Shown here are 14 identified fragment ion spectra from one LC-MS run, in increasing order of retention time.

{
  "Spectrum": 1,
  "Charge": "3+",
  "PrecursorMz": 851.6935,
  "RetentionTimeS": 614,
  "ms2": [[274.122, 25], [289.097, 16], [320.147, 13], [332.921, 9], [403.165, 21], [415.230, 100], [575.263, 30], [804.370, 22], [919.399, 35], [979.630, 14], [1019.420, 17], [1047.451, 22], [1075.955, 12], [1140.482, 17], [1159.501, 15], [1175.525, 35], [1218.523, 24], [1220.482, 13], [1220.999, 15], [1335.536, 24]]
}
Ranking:
1. IC(+57.02)EAGKC(+57.02)AEAQC(+57.02)QQDTQC(+57.02)PGGGK: near certain
Modifications: carbamidomethylation on C2, carbamidomethylation on C7, carbamidomethylation on C12 and carbamidomethylation on C18
Share of listed intensity explained: 86%
Backbone bonds with an ion: 11 of 22
Organism: Myxococcus xanthus
Order taken from the database: A4-E9, A10-Q11, T16-Q17, P19-K23
Fragment ions: 415.230 = y5; 575.263 = y6; 804.370 = y8; 919.399 = y9; 1047.451 = y10; 1175.525 = y11; 1335.536 = y12; 1075.955 = y20²⁺; 1140.482 = y21²⁺; 1220.482 = y22²⁺; 274.122 = b2; 403.165 = b3; 1019.420 = b9; 1218.523 = b11; 289.097 = int QC(+57.02)

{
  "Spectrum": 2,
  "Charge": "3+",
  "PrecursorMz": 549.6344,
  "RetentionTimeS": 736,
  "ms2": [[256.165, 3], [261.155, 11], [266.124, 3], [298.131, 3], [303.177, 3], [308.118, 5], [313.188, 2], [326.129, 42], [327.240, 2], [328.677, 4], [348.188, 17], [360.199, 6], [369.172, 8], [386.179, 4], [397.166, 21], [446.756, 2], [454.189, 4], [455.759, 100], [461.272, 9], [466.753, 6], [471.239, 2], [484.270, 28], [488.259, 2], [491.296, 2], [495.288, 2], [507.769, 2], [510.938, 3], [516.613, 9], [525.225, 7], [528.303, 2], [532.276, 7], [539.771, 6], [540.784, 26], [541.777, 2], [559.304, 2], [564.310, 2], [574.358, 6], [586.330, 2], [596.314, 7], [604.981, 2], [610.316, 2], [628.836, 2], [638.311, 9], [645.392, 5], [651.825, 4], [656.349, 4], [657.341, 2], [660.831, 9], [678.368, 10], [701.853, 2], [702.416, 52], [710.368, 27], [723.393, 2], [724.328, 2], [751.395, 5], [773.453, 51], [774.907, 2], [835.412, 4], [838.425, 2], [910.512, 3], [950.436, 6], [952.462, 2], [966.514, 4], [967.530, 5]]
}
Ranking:
1. VKVEIKDGQM(+15.99)TVQR: very likely
Modifications: oxidation on M10
Share of listed intensity explained: 17%
Backbone bonds with an ion: 8 of 13
Organism: Myxococcus xanthus
Order taken from the database: G8-V12, Q13-R14
Fragment ions: 303.177 = y2; 835.412 = y7; 950.436 = y8; 539.771 = y9²⁺; 596.314 = y10²⁺; 660.831 = y11²⁺; 710.368 = y12²⁺; 516.613 = y13³⁺; 327.240 = b3; 586.330 = y5-CH4SO; 507.769 = y9-CH4SO²⁺; 564.310 = y10-CH4SO²⁺; 628.836 = y11-CH4SO²⁺; 651.825 = y11-H2O²⁺; 678.368 = y12-CH4SO²⁺; 701.853 = y12-NH3²⁺; 528.303 = prec-CH4SO³⁺
Probably co-isolated: MGHAGAIISGGK, charge 2, m/z 549.79; its peaks: 261.155 = y3; 326.129 = b3; 348.188 = y4; 397.166 = b4; 454.189 = b5; 461.272 = y5; 525.225 = b6; 574.358 = y6; 638.311 = b7; 645.392 = y7; 702.416 = y8; 751.395 = b8; 773.453 = y9; 838.425 = b9; 910.512 = y10; 952.462 = b11; 967.530 = y11

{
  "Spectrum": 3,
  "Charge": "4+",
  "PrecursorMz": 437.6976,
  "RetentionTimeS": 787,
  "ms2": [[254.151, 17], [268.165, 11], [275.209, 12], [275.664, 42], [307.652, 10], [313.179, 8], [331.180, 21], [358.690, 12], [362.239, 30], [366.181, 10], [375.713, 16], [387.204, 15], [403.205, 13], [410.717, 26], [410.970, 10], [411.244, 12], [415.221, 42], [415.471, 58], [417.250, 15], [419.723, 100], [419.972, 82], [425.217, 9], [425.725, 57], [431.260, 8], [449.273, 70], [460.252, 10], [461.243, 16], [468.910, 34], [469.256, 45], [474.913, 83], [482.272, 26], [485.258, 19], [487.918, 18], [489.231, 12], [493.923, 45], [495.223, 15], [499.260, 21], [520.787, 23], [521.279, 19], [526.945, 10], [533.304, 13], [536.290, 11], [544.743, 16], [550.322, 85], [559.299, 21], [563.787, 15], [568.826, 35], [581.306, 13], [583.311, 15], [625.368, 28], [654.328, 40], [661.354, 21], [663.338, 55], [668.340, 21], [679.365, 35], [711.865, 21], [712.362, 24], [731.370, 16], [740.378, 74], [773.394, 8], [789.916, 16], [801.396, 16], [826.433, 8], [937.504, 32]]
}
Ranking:
1. VHEEFEDGHSGVSYR: very likely
Modifications: none
Share of listed intensity explained: 6%
Backbone bonds with an ion: 7 of 14
Organism: Myxococcus xanthus
Order taken from the database: V1-E3, F5-E6, D7-G8, G11-V12, S13-R15
Fragment ions: 425.217 = y3; 581.306 = y5; 668.340 = y6; 403.205 = y7²⁺; 489.231 = y9²⁺; 366.181 = b3; 495.223 = b4; 544.743 = y10-H2O²⁺
Probably co-isolated: APVGPGGAKDAFETSSKK, charge 4, m/z 437.48; its peaks: 275.209 = y2; 449.273 = y4; 536.290 = b7; 550.322 = y5; 679.365 = y6; 826.433 = y7

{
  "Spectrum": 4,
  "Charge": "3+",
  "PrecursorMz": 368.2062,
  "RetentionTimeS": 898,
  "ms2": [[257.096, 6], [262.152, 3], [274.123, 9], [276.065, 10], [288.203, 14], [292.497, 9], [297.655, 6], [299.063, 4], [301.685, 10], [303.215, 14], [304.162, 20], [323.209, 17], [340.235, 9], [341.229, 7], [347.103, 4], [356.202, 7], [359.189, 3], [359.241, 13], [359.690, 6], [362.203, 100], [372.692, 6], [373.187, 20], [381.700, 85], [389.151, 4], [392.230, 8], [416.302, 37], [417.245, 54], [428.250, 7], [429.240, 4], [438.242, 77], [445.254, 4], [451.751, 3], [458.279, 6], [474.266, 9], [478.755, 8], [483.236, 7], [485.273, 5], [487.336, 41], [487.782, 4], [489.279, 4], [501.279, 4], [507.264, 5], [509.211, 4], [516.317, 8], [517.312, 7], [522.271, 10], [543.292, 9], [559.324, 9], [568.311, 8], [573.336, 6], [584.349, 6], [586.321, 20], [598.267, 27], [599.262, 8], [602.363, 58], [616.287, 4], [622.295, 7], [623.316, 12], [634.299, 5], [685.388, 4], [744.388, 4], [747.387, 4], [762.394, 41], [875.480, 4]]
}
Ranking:
1. QVLC(+57.02)DALRK: near certain
Modifications: carbamidomethylation on C4
Share of listed intensity explained: 65%
Backbone bonds with an ion: 8 of 8
Organism: Myxococcus xanthus
Order taken from the database: none
Fragment ions: 303.215 = y2; 416.302 = y3; 487.336 = y4; 602.363 = y5; 301.685 = y5²⁺; 762.394 = y6; 381.700 = y6²⁺; 875.480 = y7; 438.242 = y7²⁺; 292.497 = y7³⁺; 487.782 = y8²⁺; 478.755 = b8²⁺; 584.349 = y5-H2O; 744.388 = y6-H2O; 372.692 = y6-H2O²⁺; 373.187 = y6-NH3²⁺; 429.240 = y7-H2O²⁺; 323.209 = b3-H2O; 483.236 = b4-H2O; 598.267 = b5-H2O; 362.203 = prec-H2O³⁺; 274.123 = int LC(+57.02); 276.065 = int C(+57.02)D; 341.229 = int ALR; 347.103 = int C(+57.02)DA; 389.151 = int LC(+57.02)D
Probably co-isolated: KNEIVTGIAR, charge 3, m/z 367.55; its peaks: 359.241 = y3; 485.273 = b4; 517.312 = y5; 685.388 = b6

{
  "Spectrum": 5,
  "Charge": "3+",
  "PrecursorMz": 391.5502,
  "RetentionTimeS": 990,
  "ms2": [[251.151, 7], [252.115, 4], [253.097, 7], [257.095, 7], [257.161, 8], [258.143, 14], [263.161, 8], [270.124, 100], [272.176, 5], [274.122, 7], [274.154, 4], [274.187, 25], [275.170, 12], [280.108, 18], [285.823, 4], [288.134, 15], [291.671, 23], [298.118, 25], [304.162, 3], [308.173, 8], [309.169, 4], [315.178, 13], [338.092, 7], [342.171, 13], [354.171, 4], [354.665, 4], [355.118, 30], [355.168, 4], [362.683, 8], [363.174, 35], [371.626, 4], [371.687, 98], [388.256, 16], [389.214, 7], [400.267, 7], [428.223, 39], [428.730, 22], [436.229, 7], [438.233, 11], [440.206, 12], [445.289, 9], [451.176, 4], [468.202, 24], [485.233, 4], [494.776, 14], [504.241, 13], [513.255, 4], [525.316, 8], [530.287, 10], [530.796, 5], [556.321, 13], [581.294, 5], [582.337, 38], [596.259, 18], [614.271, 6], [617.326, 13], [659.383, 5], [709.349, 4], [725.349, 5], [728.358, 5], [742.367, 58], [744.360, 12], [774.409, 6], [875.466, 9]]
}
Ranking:
1. RGTLQLDDVR: very likely
Modifications: none
Share of listed intensity explained: 11%
Backbone bonds with an ion: 5 of 9
Organism: Myxococcus xanthus
Order taken from the database: R1-T3, L4-Q5, V9-R10
Fragment ions: 274.187 = y2; 389.214 = y3; 504.241 = y4; 617.326 = y5; 309.169 = y5²⁺; 315.178 = b3; 556.321 = b5; 257.161 = y2-NH3; 728.358 = y6-NH3
Probably co-isolated: EWIC(+57.02)GHLQK, charge 3, m/z 390.86; its peaks: 275.170 = y2; 388.256 = y3; 525.316 = y4; 582.337 = y5; 742.367 = y6

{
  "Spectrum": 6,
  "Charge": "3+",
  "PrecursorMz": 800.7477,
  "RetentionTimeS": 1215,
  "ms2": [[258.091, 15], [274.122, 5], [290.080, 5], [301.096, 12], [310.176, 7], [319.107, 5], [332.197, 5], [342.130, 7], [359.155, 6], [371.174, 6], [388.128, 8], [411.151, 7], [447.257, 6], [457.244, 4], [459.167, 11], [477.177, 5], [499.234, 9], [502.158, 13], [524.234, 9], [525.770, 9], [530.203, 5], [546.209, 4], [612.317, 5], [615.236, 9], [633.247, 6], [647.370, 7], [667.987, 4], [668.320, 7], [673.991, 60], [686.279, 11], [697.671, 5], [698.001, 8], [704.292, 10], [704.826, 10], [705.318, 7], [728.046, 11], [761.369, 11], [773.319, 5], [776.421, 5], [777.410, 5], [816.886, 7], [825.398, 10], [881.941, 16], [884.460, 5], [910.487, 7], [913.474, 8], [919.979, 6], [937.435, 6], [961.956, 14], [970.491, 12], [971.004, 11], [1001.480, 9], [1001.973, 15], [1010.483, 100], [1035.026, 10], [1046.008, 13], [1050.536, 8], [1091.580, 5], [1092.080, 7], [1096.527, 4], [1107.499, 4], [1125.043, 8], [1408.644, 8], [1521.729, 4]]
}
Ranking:
1. AFLETASKEEGAQKTESGLIYK: very likely
Modifications: none
Share of listed intensity explained: 8%
Backbone bonds with an ion: 6 of 21
Organism: Myxococcus xanthus
Order taken from the database: A1-F2, E4-T5, S7-K14, T15-I20, Y21-K22
Fragment ions: 310.176 = y2; 910.487 = y8; 884.460 = y16²⁺; 919.979 = y17²⁺; 1035.026 = y19²⁺; 728.046 = y20³⁺; 332.197 = b3

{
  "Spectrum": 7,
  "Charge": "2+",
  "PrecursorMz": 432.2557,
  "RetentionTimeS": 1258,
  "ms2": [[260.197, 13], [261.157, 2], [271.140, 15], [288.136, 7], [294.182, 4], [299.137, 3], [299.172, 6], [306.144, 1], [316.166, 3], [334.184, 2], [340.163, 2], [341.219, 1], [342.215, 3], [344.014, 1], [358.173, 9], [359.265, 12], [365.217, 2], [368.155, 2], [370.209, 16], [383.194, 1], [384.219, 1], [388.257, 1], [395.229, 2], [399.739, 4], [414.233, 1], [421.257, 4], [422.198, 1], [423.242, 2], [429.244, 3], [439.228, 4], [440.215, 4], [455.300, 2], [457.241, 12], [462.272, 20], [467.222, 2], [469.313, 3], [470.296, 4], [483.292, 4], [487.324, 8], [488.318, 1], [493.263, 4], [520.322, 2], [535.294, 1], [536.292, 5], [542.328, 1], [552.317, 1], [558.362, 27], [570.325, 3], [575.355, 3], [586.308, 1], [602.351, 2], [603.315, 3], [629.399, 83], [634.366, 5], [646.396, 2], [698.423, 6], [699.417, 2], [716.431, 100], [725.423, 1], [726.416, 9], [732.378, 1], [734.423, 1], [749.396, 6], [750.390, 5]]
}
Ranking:
1. FSAAQVLK: very likely
Modifications: none
Share of listed intensity explained: 67%
Backbone bonds with an ion: 6 of 7
Organism: Myxococcus xanthus
Order taken from the database: L7-K8
Fragment ions: 260.197 = y2; 359.265 = y3; 487.324 = y4; 558.362 = y5; 629.399 = y6; 716.431 = y7; 306.144 = b3; 469.313 = y4-H2O; 470.296 = y4-NH3; 698.423 = y7-H2O; 288.136 = b3-H2O; 271.140 = int AAQ; 299.172 = int AQV; 341.219 = int QVL; 358.173 = int SAAQ; 370.209 = int AAQV
Probably co-isolated: ESALPAFK, charge 2, m/z 431.74; its peaks: 294.182 = y2; 365.217 = y3; 462.272 = y4; 575.355 = y5; 646.396 = y6

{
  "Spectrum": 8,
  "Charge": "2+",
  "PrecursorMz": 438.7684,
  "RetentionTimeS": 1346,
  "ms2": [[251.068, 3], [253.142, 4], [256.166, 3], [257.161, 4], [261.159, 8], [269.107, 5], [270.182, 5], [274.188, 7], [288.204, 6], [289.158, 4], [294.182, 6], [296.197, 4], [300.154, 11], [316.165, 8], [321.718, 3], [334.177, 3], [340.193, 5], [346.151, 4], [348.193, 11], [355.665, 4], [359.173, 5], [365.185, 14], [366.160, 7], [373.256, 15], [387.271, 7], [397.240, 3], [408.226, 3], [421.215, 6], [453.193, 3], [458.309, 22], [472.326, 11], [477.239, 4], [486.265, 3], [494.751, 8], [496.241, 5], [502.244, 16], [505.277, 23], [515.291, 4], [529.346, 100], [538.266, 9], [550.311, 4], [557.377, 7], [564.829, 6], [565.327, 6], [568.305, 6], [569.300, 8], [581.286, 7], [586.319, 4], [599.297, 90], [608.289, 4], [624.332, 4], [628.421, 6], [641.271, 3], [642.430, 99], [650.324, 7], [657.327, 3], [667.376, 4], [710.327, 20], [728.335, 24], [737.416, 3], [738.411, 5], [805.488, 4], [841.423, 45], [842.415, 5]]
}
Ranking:
1. AYLGVVVR: near certain
Modifications: none
Share of listed intensity explained: 36%
Backbone bonds with an ion: 6 of 7
Organism: Myxococcus xanthus
Order taken from the database: V7-R8
Fragment ions: 274.188 = y2; 373.256 = y3; 472.326 = y4; 529.346 = y5; 642.430 = y6; 321.718 = y6²⁺; 805.488 = y7; 348.193 = b3; 257.161 = y2-NH3; 256.166 = int GVV; 270.182 = int LGV; 334.177 = int YLG
Probably co-isolated: AAVSFLEPHMSK, charge 3, m/z 439.56; its peaks: 365.185 = y3; 502.244 = y4; 599.297 = y5; 841.423 = y7

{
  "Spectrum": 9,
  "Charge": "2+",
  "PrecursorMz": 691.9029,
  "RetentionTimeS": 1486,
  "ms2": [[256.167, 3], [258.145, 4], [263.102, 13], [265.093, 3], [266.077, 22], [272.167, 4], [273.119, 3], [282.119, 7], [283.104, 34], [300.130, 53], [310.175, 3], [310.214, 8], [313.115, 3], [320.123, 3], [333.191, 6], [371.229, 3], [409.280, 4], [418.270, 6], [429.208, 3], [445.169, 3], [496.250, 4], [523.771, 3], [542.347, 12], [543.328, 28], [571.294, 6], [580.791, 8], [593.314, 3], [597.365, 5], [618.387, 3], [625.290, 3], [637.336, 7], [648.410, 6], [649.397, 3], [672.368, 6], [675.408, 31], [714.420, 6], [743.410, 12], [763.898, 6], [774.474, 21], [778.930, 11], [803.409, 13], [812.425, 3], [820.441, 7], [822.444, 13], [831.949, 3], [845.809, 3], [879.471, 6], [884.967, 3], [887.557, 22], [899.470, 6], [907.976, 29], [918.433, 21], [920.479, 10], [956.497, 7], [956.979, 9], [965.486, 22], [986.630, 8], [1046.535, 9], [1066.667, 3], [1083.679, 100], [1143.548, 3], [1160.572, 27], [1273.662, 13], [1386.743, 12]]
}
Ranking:
1. NGQPVLVGTVSIAK: near certain
Modifications: none
Share of listed intensity explained: 45%
Backbone bonds with an ion: 7 of 13
Organism: Myxococcus xanthus
Order taken from the database: N1-Q3, T9-V10, S11-K14
Fragment ions: 418.270 = y4; 618.387 = y6; 675.408 = y7; 774.474 = y8; 887.557 = y9; 986.630 = y10; 1083.679 = y11; 542.347 = y11²⁺; 300.130 = b3; 496.250 = b5; 1066.667 = y11-NH3; 597.365 = y12-H2O²⁺; 282.119 = b3-H2O; 283.104 = b3-NH3; 258.145 = int VGT; 310.214 = int PVL; 371.229 = int LVGT; 409.280 = int PVLV

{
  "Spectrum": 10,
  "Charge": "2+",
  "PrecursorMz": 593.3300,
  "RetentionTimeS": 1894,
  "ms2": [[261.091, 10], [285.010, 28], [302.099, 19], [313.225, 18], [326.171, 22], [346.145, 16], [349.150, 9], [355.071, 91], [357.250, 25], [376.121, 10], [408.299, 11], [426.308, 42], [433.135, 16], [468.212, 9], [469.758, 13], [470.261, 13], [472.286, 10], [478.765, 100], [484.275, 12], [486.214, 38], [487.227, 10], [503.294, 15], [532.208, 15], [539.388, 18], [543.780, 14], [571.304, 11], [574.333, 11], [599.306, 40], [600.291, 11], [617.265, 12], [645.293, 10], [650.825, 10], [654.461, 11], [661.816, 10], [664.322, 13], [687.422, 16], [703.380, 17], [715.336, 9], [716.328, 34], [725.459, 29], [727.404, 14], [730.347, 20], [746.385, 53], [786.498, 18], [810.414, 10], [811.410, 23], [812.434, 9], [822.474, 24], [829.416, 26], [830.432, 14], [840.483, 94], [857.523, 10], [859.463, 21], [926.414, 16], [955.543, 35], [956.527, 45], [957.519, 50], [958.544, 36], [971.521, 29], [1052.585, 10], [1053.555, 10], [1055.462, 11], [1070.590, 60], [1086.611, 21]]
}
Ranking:
1. ELC(+57.02)EALIPLK: very likely
Modifications: carbamidomethylation on C3
Share of listed intensity explained: 9%
Backbone bonds with an ion: 3 of 9
Organism: Myxococcus xanthus
Order taken from the database: E1-E4, A5-L6, P8-K10
Fragment ions: 357.250 = y3; 654.461 = y6; 532.208 = b4; 716.328 = b6; 829.416 = b7; 811.410 = b7-H2O

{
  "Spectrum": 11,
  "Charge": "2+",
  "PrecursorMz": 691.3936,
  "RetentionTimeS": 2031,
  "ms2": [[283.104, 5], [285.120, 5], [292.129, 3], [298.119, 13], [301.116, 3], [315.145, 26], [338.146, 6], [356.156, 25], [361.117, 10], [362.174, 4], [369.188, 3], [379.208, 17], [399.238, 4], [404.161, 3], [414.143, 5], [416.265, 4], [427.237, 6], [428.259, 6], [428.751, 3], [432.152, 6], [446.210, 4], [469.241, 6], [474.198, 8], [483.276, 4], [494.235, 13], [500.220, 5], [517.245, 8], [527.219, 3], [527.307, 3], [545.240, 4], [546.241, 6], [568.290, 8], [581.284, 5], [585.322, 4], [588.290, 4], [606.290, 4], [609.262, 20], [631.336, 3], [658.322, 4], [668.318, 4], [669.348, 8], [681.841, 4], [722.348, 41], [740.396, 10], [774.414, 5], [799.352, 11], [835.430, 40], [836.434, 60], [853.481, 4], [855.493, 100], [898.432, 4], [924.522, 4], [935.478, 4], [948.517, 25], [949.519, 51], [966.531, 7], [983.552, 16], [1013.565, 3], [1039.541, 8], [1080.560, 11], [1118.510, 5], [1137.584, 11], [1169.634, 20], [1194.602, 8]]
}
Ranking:
1. VIWQPEEVLLR: very likely
Modifications: none
Share of listed intensity explained: 21%
Backbone bonds with an ion: 3 of 10
Organism: Myxococcus xanthus
Order taken from the database: V1-I2, P5-R11
Fragment ions: 855.493 = y7; 983.552 = y8; 1169.634 = y9; 585.322 = y9²⁺; 399.238 = b3; 966.531 = y8-NH3; 483.276 = y8-H2O²⁺

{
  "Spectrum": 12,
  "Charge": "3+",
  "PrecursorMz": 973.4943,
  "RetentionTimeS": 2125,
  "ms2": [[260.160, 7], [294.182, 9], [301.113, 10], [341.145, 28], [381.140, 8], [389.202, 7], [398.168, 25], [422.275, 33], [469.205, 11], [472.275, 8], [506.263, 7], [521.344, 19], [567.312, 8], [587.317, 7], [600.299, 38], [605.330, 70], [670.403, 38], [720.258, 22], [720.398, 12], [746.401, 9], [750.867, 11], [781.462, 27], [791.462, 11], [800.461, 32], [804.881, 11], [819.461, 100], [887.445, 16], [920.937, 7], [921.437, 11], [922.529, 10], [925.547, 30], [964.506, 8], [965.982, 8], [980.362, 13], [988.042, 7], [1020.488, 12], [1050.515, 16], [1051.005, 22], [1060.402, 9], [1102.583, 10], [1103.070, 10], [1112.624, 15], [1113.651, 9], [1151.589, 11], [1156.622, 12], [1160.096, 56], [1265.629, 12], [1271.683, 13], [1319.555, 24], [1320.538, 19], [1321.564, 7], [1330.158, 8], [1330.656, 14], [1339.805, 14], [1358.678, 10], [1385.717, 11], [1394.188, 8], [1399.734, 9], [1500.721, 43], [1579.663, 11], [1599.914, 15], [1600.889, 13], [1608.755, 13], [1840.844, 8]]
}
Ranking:
1. TIKETFVPPVKVPYPFMDNDPNEGAI: near certain
Modifications: none
Share of listed intensity explained: 57%
Backbone bonds with an ion: 14 of 25
Organism: Myxococcus xanthus
Order taken from the database: T1-E4, T5-F6, P8-V10, K11-V12, P13-Y14, P15-F16, D18-N19, P21-N22
Fragment ions: 260.160 = y3; 389.202 = y4; 600.299 = y6; 1319.555 = y12; 1579.663 = y14; 1050.515 = y19²⁺; 472.275 = b4; 720.398 = b6; 819.461 = b7; 1112.624 = b10; 1339.805 = b12; 670.403 = b12²⁺; 1599.914 = b14; 800.461 = b14²⁺; 922.529 = b16²⁺; 988.042 = b17²⁺; 1102.583 = b19²⁺; 1160.096 = b20²⁺; 1265.629 = b22²⁺; 1330.158 = b23²⁺; 1358.678 = b24²⁺; 1394.188 = b25²⁺; 791.462 = b14-H2O²⁺; 1151.589 = b20-NH3²⁺; 294.182 = int VPP; 301.113 = int NEG; 341.145 = int PNE; 398.168 = int PNEG; 422.275 = int PPVK; 469.205 = int PNEGA; 506.263 = int KETF; 521.344 = int PPVKV; 1330.656 = b23²⁺+i

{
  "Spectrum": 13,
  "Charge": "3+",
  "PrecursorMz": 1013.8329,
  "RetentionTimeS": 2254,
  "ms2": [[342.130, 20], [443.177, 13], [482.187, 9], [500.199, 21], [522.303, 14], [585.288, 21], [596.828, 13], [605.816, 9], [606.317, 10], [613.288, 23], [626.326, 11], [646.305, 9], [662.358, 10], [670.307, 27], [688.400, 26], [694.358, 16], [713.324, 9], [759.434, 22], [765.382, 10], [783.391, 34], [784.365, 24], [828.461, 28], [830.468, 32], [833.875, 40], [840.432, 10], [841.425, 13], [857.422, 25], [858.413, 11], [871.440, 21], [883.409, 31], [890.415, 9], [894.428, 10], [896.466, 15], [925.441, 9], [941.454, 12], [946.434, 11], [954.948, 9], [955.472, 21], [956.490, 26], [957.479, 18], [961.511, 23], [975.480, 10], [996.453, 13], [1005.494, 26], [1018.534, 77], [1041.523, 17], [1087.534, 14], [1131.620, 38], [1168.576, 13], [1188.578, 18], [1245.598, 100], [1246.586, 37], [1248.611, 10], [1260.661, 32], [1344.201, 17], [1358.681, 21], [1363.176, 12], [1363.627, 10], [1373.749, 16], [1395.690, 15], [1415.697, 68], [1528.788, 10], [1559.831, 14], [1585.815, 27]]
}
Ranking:
1. VTGVGGHSGMPQNC(+57.02)VNALELGMAASLELAR: very likely
Modifications: carbamidomethylation on C14
Share of listed intensity explained: 29%
Backbone bonds with an ion: 9 of 29
Organism: Myxococcus xanthus
Order taken from the database: V1-M10, P11-A17, S25-R30
Fragment ions: 688.400 = y6; 759.434 = y7; 830.468 = y8; 961.511 = y9; 1018.534 = y10; 1131.620 = y11; 1260.661 = y12; 1373.749 = y13; 883.409 = b10; 833.875 = b17²⁺; 890.415 = b18²⁺; 954.948 = b19²⁺; 957.479 = y18-H2O²⁺; 946.434 = b19-NH3²⁺

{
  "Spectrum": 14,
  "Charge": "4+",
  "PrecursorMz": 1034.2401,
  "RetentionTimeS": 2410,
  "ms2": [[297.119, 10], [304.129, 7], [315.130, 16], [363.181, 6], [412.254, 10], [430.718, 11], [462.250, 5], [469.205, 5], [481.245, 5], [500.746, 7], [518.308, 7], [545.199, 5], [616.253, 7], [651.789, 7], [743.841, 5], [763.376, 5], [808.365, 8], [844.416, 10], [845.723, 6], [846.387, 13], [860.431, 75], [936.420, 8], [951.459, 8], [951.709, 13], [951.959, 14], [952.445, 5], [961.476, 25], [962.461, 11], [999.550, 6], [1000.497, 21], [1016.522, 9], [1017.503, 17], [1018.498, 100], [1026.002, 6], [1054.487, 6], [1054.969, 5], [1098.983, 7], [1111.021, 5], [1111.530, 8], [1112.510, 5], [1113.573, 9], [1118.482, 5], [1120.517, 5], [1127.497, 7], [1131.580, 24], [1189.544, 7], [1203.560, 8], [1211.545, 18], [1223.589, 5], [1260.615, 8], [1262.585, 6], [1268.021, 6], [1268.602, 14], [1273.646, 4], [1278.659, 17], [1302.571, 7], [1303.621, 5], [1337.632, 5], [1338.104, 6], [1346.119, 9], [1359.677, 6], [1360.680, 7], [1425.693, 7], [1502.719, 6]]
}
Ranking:
1. EGQPTC(+57.02)ADASTLALATGDHWNGPAISSFFLGTPTAEVMGR: very likely
Modifications: carbamidomethylation on C6
Share of listed intensity explained: 58%
Backbone bonds with an ion: 13 of 39
Organism: Myxococcus xanthus
Order taken from the database: E1-Q3, P4-A13, L14-N21, P23-A24, I25-F28, T34-E36, M38-R40
Fragment ions: 363.181 = y3; 462.250 = y4; 763.376 = y7; 860.431 = y8; 430.718 = y8²⁺; 961.476 = y9; 481.245 = y9²⁺; 1018.498 = y10; 1131.580 = y11; 1278.659 = y12; 315.130 = b3; 1302.571 = b13; 1098.983 = b21²⁺; 1127.497 = b22²⁺; 1211.545 = b24²⁺; 1000.497 = y10-H2O; 500.746 = y10-H2O²⁺; 1113.573 = y11-H2O; 1017.503 = y20-H2O²⁺; 297.119 = b3-H2O; 1118.482 = b22-H2O²⁺; 1346.119 = b27-H2O²⁺; 469.205 = int SSFF; 545.199 = int PTC(+57.02)AD

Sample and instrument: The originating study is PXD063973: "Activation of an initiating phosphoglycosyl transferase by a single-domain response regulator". The biological source of the sample is Myxococcus xanthus DK 1622. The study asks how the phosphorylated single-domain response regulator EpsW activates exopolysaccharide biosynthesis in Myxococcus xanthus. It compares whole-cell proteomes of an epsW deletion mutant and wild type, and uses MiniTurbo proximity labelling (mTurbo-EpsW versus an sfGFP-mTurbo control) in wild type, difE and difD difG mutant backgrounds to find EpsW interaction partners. The protein sample was treated with trypsin for digestion. Acquisition: HCD on Orbitrap Exploris 480.